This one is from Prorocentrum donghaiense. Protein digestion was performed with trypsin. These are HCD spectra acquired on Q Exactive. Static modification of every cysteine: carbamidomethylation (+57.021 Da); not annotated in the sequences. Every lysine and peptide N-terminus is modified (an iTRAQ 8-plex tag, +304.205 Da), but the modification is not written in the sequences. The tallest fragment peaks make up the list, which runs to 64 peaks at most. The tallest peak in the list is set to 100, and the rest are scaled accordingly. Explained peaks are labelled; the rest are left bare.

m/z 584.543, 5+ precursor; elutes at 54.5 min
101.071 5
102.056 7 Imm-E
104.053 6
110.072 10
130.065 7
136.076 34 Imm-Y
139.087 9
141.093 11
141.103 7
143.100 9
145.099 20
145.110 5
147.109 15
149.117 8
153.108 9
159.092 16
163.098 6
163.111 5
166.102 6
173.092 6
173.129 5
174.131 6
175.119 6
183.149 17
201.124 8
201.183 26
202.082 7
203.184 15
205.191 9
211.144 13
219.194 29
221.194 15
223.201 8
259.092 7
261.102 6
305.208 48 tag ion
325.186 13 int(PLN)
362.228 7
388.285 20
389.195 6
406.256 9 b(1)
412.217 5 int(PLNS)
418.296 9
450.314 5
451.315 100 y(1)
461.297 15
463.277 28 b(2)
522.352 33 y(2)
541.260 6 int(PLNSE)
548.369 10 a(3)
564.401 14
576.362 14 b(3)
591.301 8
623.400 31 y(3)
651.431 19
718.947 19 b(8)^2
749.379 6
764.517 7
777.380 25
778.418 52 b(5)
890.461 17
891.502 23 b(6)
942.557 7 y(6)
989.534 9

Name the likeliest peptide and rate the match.
TGLSDLLKPLNSEYGVTAK
Match probability: 99%
Other candidates: -

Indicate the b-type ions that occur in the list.
b1, b2, b3, b5, b6 and b8.

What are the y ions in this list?
y1, y2, y3 and y6.

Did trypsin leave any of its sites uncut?
No.